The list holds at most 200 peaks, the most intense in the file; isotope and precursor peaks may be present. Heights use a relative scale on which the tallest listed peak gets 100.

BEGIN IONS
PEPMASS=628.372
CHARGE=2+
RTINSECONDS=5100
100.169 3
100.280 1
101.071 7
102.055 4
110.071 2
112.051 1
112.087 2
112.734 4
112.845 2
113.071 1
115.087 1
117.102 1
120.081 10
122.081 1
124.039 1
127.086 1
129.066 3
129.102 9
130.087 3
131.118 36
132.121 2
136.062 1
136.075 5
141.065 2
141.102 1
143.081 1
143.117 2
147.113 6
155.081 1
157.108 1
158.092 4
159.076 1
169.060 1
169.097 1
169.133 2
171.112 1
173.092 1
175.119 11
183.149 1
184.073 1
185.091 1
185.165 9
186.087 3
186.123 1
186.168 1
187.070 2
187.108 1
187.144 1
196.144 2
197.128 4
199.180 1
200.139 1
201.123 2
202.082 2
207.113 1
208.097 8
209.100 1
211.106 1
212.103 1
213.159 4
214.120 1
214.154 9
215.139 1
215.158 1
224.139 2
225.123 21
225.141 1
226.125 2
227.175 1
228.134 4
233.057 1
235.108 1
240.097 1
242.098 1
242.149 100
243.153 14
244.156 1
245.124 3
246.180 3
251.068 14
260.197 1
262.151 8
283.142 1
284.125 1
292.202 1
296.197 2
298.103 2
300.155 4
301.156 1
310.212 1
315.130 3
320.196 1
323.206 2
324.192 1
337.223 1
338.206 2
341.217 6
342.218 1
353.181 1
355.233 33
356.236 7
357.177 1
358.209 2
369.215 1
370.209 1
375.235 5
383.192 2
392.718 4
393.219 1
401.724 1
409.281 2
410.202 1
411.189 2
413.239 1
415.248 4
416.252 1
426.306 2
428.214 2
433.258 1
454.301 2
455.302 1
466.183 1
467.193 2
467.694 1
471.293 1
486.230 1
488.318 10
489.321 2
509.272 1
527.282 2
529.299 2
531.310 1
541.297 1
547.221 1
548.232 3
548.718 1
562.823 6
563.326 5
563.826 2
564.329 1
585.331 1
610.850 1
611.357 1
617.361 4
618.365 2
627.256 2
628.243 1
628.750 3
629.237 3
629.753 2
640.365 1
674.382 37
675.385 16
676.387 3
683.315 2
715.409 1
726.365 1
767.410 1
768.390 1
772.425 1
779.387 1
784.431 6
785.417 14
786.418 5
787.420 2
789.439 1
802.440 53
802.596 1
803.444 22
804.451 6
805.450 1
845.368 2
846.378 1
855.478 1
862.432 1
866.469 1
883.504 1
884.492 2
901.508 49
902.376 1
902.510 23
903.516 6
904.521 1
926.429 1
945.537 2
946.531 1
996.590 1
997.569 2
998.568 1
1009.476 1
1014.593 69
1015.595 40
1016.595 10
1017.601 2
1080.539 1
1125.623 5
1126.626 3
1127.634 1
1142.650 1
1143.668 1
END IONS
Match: LQLVQGELLSR [0.99]
Formula: C55H98N16O17; Calculated monoisotopic mass: 1254.7296 Da; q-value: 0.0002; Source protein: Glycosyl hydrolase family 32 N-terminal domain-containing protein (D9Q98_000488, A0A9D4TYH1); Location: 133-143; Protein's organism: Chlorella vulgaris; Measured neutral mass: 1254.729 Da
Ions assigned: 242.149 b2, 1014.593 y9, 802.440 y7, 901.508 y8, 1015.595 y9+i, 674.382 y6, 355.233 b3, 902.510 y8+i, 803.444 y7+i, 225.123 b2-NH3, 675.385 y6+i, 243.153 b2+i, 785.417 y7-NH3, 175.119 y1, 1016.595 y9+2i, 488.318 y4, 185.165 int LV-CO, 214.154 a2, 262.151 y2, 356.236 b3+i, 101.071 immonium Q, 562.823 y10-H2O^2, 341.217 int QLV, 903.516 y8+2i, 784.431 y7-H2O, 804.451 y7+2i, 786.418 y7-NH3+i, 375.235 y3, 563.326 y10-H2O^2+i, 1125.623 y10-NH3, 617.361 y5, 158.092 y1-NH3, 102.055 immonium E, 300.155 int GEL, 213.159 int LV, 228.134 int VQ, 392.718 y7-H2O^2, 1126.626 y10-NH3+i, 186.087 int QG, 315.130 int QGE, 676.387 y6+2i, 245.124 y2-NH3, 226.125 b2-NH3+i, 338.206 b3-NH3, 201.123 int LS, 187.070 int GE, 1017.601 y9+3i, 426.306 a4, 112.087 immonium R-NH3, 454.301 b4, 489.321 y4+i, 997.569 y9-NH3, 224.139 b2-H2O, 428.214 int QGEL, 358.209 y3-NH3, 563.826 y10-H2O^2+2i, 787.420 y7-NH3+2i, 618.365 y5+i, 401.724 y7^2, 342.218 int QLV+i, 215.158 a2+i, 393.219 y7-H2O^2+i, 1142.650 y10, 998.568 y9-NH3+i, 199.180 int LL-CO, 1127.634 y10-NH3+2i, 904.521 y8+3i, 455.302 b4+i, 883.504 y8-H2O, 413.239 int GELL, 471.293 y4-NH3, 337.223 b3-H2O, 200.139 int VQ-CO, 996.590 y9-H2O, 227.175 int LL, 244.156 b2+2i, 301.156 int GEL+i, 225.141 b2-H2O+i, 159.076 int GE-CO, 805.450 y7+3i, 169.060 int GE-H2O, 157.108 y1-H2O, 186.168 int LV-CO+i, 564.329 y10-H2O^2+3i

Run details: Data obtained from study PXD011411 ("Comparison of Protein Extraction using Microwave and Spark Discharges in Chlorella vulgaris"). Source organism: Chlorella vulgaris. The sample: material: whole cells; treatment: spark discharge; extract: pellet; time: directly processed. The proteins were cleaved with trypsin. MS instrument: Q Exactive | fragmentation: HCD.